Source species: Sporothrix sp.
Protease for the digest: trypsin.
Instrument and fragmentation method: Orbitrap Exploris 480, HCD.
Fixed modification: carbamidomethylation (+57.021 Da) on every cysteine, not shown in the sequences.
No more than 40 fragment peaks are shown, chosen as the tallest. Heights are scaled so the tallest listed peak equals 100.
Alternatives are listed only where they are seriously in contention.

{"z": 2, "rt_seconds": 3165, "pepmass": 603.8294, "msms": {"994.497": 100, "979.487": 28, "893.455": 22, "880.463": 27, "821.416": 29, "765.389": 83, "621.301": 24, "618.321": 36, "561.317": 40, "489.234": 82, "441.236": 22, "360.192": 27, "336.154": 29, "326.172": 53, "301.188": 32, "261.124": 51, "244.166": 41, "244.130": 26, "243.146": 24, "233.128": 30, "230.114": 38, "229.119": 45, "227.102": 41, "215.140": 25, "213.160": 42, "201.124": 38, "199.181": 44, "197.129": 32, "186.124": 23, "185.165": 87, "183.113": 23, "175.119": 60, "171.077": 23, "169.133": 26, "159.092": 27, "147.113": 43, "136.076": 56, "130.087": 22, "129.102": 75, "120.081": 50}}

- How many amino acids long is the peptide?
  10 residues in total.

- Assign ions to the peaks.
  175.119: y1 +R
618.321: y5
765.389: y6 +F
893.455: y7 +Q
994.497: y8 +T
213.160: b2 +IV
489.234: y8-NH3^2
185.165: a2
120.081: immonium F

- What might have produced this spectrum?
  IVTQFSDQLR
Match probability: 99%
Lower-ranked matches: none close

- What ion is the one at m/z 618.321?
  mz=618.321; ion=y5; description=the last 5 residues (SDQLR), charge 1+

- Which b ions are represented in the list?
  b2.

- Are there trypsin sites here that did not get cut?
  None.

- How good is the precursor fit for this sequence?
  Calculated m/z: 603.8275; error: +3.2 ppm.